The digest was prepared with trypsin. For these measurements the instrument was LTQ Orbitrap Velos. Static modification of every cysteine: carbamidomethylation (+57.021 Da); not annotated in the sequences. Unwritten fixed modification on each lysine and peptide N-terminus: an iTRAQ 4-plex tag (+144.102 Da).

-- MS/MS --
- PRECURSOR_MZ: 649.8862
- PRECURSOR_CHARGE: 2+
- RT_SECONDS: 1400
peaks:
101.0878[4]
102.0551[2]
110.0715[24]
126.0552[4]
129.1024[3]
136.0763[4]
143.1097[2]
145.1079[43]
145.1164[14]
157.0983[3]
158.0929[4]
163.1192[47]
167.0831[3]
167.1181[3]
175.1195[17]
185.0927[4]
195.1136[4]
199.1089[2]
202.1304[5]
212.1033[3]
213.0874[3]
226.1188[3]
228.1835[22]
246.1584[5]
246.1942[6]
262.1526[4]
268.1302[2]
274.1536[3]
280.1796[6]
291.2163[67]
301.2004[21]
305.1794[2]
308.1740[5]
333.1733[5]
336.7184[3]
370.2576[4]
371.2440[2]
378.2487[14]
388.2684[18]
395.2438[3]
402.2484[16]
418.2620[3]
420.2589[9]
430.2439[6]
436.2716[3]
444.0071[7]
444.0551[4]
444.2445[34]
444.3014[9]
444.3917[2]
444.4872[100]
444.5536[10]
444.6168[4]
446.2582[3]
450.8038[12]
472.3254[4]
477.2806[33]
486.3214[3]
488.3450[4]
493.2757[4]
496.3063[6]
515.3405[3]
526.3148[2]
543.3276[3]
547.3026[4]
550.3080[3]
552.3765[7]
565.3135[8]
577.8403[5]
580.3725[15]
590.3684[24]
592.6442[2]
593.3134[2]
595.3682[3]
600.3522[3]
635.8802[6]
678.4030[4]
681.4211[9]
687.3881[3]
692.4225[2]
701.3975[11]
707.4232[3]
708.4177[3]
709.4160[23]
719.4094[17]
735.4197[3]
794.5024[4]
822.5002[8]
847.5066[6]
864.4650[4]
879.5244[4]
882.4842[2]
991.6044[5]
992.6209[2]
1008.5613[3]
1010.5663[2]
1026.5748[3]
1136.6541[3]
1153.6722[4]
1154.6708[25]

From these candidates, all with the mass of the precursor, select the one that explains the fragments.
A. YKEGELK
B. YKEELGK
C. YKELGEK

The answer is C.

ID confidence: secure
Annotated peaks: imm. E at 102.0551; imm. Y at 136.0763; a1 at 280.1796; y1 at 291.2163; b1 at 308.1740; y2-18 at 402.2484; y2 at 420.2589; y3 at 477.2806; y6^2+ at 496.3063; a2 at 552.3765; b2 at 580.3725; y4 at 590.3684; a3 at 681.4211; y5-18 at 701.3975; b3 at 709.4160; y5 at 719.4094; a4 at 794.5024; b4 at 822.5002; b5 at 879.5244; y6 at 991.6044; b6 at 1008.5613